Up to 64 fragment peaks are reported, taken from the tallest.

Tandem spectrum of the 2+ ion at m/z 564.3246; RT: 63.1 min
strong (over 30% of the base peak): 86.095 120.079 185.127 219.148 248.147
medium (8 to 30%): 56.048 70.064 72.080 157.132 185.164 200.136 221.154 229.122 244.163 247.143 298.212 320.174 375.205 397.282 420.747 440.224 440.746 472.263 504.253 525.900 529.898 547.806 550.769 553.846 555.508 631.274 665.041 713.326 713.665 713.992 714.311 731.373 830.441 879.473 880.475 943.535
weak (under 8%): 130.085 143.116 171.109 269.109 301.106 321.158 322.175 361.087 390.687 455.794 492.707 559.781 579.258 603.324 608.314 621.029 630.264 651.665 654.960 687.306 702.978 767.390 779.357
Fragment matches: y2 +PK at 244.163; y3 +M at 375.205; y4 +E at 504.253; y5 +V at 603.324; y6 +Q at 731.373; y7 +V at 830.441; y8 +L at 943.535; y8²⁺ at 472.263; b2 +LA at 185.127; b3 +L at 298.212; b4 +V at 397.282; y1-NH3 at 130.085; a2 at 157.132; imm. P at 70.064; imm. V at 72.080; imm. L/I at 86.095
Candidates:
- LALVQVEMPK, probability 90%
Molecular formula: C51H90N12O14S | Monoisotopic mass: 1126.6420 Da | Intensity explained: 39% | Protein match: MOSC domain-containing protein 2 (L484_011558, W9RLB8) | Order not fixed by the main ion series: L1-A2, P9-K10

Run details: Sample from Morus alba. Sample conditions: material: suspension culture cells; extract: total protein, phenol extraction, tryptic digest; time: 48 h. Enzyme: trypsin. The instrument in this experiment was 6550 iFunnel Q-TOF LC/MS; ions were fragmented by CID.